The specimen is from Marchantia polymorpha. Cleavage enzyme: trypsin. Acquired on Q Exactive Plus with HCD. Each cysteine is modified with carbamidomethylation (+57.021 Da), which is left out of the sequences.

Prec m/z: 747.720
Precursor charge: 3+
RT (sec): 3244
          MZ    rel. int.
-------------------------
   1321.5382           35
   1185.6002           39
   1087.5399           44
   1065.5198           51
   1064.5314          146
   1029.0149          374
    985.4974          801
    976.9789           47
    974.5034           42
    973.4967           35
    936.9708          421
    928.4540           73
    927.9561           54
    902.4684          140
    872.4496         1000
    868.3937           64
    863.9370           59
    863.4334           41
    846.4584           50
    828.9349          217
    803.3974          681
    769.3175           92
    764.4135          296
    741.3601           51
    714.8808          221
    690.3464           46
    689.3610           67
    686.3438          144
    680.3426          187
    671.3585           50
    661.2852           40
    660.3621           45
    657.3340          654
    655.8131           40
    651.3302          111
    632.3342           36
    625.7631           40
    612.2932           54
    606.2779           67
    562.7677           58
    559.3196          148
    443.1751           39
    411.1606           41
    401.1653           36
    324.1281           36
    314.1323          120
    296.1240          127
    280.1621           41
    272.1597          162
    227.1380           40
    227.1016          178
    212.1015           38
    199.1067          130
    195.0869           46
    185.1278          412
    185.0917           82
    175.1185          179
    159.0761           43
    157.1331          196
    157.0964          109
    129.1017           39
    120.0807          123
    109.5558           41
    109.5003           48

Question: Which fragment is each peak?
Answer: 157.0964 is SP-CO internal, 157.1331 is a2, 159.0761 is AS internal, 175.1185 is y1, 185.0917 is SP internal, 185.1278 is b2, 199.1067 is TP internal, 212.1015 is PN internal, 227.1016 is PE internal, 272.1597 is b3, 280.1621 is y5++, 296.1240 is SPE-H2O internal, 314.1323 is SPE internal, 401.1653 is SPES internal, 443.1751 is PESE internal, 559.3196 is y5, 657.3340 is y18+++, 660.3621 is y6, 671.3585 is y12++, 686.3438 is y19+++, 714.8808 is y13++, 764.4135 is y14++, 828.9349 is y15++, 846.4584 is y8, 863.9370 is y16-NH3++, 872.4496 is y16++, 928.4540 is y17-NH3++, 936.9708 is y17++, 976.9789 is y18-NH3++, 985.4974 is y18++, 1029.0149 is y19++, 1064.5314 is y20++

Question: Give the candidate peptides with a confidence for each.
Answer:
1. LASPESEVSRPNQVSTPVSTR, 99%